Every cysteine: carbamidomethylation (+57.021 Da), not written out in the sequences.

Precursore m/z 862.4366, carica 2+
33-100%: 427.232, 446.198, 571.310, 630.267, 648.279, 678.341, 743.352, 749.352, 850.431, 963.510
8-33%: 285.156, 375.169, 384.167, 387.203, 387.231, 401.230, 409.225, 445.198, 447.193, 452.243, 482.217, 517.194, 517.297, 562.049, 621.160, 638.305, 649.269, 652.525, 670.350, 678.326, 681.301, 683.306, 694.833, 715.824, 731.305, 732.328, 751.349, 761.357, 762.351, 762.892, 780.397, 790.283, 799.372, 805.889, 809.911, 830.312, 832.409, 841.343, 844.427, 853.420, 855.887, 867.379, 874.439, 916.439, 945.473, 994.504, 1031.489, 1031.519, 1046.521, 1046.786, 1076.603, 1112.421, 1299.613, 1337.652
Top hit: IICCTLIATPVGYDK
Confidence: very strong
Modified residues: only the fixed ones
Elemental formula: C76H126N18O23S2
Calculated mass: 1722.8685 Da
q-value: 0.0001
Termini: one end was not made by the enzyme
Stretches of unproven order: C4-T5, P10-V11, G12-K15
Peak annotations: 482.22: y4, 678.34: y6, 850.43: y8, 963.51: y9, 1076.60: y10, 1337.65: y12, 749.35: y13 2+, 805.89: y14 2+, 387.20: b3, 648.28: b5, 761.36: b6, 874.44: b7, 945.47: b8, 1046.52: b9, 762.35: y7-NH3, 832.41: y8-H2O, 630.27: b5-H2O, 743.35: b6-H2O, 853.42: precursor-H2O 2+

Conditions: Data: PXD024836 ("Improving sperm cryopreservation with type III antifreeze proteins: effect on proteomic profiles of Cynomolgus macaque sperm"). Conditions of this sample: organism: Macaca fascicularis; material: sperm. Enzyme used for proteolysis: trypsin. Measurements were performed with timsTOF Pro as the instrument.